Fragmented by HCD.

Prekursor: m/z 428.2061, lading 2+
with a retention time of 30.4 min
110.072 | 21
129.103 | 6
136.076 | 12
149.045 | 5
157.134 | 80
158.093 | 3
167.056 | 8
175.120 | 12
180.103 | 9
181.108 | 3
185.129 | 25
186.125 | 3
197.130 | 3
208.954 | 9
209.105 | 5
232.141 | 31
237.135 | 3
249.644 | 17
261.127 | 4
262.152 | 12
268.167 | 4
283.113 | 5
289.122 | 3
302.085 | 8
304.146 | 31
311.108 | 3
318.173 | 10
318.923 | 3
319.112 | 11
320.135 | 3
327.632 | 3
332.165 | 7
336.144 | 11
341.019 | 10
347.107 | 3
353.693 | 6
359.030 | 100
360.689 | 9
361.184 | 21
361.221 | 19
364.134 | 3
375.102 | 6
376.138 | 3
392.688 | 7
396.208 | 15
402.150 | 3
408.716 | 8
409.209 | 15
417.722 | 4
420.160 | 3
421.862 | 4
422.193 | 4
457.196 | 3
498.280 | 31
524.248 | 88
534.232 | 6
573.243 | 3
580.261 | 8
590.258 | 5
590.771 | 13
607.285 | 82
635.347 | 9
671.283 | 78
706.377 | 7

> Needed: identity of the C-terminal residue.
R = arginine.

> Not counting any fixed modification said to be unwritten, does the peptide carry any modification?
Reportable modification: yes; oxidation on M3.

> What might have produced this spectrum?
* ALM(ox)YEGR (prob. 0.99)

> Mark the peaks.
175.120 y(1)
232.141 y(2)
361.184 y(3)
524.248 y(4)
671.283 y(5)
336.144 y(5)(2+)
392.688 y(6)(2+)
185.129 b(2)
332.165 b(3)
158.093 y(1)-17
607.285 y(5)-64
304.146 y(5)-64(2+)
327.632 y(5)-17(2+)
360.689 y(6)-64(2+)
268.167 b(3)-64
157.134 a(2)
396.208 precursor-64(2+)
136.076 immonium Y